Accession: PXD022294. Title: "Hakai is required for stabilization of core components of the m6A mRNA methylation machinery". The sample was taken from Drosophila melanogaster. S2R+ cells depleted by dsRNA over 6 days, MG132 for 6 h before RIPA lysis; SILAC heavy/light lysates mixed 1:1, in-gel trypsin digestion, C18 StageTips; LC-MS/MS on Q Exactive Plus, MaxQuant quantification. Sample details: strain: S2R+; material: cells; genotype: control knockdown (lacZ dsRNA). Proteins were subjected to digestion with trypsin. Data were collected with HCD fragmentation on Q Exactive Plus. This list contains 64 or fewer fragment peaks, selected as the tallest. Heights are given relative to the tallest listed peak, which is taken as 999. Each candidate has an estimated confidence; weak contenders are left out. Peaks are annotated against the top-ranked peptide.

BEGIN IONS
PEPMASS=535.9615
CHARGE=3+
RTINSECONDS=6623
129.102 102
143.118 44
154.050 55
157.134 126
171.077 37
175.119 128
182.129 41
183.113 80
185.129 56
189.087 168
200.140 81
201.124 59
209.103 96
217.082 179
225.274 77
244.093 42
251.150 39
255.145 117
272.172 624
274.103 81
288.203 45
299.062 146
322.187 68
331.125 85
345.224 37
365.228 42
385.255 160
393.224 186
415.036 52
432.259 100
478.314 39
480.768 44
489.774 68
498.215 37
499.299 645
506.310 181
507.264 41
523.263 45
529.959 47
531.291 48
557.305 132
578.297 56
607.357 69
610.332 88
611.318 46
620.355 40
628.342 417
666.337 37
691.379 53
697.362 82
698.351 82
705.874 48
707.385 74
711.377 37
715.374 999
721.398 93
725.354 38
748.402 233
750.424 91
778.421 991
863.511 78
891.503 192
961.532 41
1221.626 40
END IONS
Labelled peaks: y1 175.119; y2 272.172; y3 385.255; y4 499.299; y5 628.342; y6 715.374; y14^2 711.377; b2 185.129; b4 393.224; b5 506.310; b6 607.357; b8 721.398; b9 778.421; b10 891.503; b11^2 489.774; b13 1221.626; b13^2 611.318; y2-17 255.145; y5-18 610.332; y6-18 697.362; y6-17 698.351; b11-18^2 480.768; b15-18^2 707.385; a2 157.134; a4 365.228; a5 478.314; a9 750.424; a10 863.511; p-18^3 529.959; int LS-18 183.113; int SE-28 189.087; int LS 201.124; int AH 209.103; int SE 217.082; int EN 244.093; int HI 251.150; int LAH 322.187; int SEN 331.125
Possible identities:
1. ALAHITGGGLSENIPR [0.99]
PTMs: none; Error: -0.5 ppm; Explained intensity: 79%; Observed mass: 1604.863 Da; Stretches of unproven order: A1-L2, A3-H4